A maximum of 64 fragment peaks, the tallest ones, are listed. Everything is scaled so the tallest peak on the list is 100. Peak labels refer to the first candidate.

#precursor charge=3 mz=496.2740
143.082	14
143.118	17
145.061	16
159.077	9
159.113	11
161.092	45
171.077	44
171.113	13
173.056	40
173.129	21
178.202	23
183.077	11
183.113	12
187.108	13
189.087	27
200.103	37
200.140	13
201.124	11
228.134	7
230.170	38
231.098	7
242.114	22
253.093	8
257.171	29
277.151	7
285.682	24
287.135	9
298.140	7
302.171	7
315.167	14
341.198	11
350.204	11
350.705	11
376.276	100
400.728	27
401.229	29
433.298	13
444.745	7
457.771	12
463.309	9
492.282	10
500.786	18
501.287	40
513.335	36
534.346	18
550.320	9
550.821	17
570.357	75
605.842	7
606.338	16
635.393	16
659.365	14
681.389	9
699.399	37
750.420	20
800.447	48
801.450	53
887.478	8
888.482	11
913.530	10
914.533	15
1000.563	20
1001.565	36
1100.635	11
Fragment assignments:
y1: 376.276
y3: 570.357
y5: 800.447
a2: 161.092
b2-H2O: 171.077
intact tag: 230.170
internal AQ: 200.103
y4: 699.399
y2: 513.335
y2^2: 257.171
y5^2: 400.728
b2: 189.087
y3^2: 285.682
b3-H2O: 242.114
internal SL-CO: 173.129
y7: 1000.563
y7^2: 500.786
internal QVS: 315.167
internal VS: 187.108
internal QV-CO: 200.140
internal SL-H2O: 183.113
y4-H2O^2: 341.198
internal VS-CO: 159.113
internal SL: 201.124
y4^2: 350.204
y6: 913.530
y4-H2O: 681.389
y8^2: 550.320
internal SA: 159.077
internal SAQ: 287.135
internal TE: 231.098
internal QV: 228.134
internal SLT: 302.171
Candidate: TSAQVSLTEGHK[TMT6plex] (almost certain, 99%)
Chemical formula: C60[13C]4H108N17[15N]O22; Precursor error: +0.8 ppm; Source protein: von Willebrand factor A domain-containing protein 5A (Vwa5a, Q99KC8); Protein positions: 212-223; Taxon: Mus musculus; Order not fixed by the main ion series: T1-S2, A3-Q4

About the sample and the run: Organism(s): Mus musculus. The enzyme used for digestion was trypsin. Measured on Orbitrap Fusion Lumos (HCD).